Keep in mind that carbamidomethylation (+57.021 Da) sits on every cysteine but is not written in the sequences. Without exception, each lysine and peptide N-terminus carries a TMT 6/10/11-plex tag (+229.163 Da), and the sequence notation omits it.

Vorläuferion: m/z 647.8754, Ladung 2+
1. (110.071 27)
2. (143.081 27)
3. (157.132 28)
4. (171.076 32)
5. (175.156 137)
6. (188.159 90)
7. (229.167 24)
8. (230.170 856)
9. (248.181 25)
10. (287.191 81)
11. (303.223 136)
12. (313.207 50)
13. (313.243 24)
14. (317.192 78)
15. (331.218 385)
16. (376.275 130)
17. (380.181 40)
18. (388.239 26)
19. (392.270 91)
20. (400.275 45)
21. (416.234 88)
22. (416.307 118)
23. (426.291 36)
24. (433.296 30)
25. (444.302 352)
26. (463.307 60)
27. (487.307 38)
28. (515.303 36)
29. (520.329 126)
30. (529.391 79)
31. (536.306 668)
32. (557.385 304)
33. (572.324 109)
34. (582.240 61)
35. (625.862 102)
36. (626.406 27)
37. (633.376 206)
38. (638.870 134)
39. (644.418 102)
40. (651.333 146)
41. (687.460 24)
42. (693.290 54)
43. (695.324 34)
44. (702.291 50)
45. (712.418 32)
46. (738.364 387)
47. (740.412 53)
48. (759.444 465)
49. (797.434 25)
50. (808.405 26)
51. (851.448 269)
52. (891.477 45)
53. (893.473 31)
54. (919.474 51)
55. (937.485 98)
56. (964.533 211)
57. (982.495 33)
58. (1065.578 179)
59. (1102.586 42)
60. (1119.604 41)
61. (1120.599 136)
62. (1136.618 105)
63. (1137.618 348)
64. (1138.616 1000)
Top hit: TLLSN[+0.9840]CK, very high
Modified residues: deamidation on N5
Formula: C50[13C]8H101N11[15N]2O17S
Calculated monoisotopic mass: 1293.7368 Da
Share of listed intensity explained: 55%
Backbone bonds with an ion: 6 of 6
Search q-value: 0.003
Peak labels: [(230.17, "cleaved tag"), (536.31, "y2"), (759.44, "b5"), (738.36, "y4"), (331.22, "b1"), (444.30, "b2"), (557.39, "b3"), (851.45, "y5"), (964.53, "y6"), (651.33, "y3"), (303.22, "a1"), (638.87, "precursor-H2O 2+"), (376.28, "y1"), (416.31, "a2"), (644.42, "b4"), (529.39, "a3"), (919.47, "b6"), (891.48, "a6"), (426.29, "b2-H2O"), (626.41, "b4-H2O")]

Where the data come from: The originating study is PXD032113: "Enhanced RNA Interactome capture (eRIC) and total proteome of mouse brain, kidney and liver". Sample from Mus musculus. Recorded for this sample: strain: C57BL/6J; genotype: wild type. Protease used: trypsin. Source instrument: Orbitrap Fusion Lumos.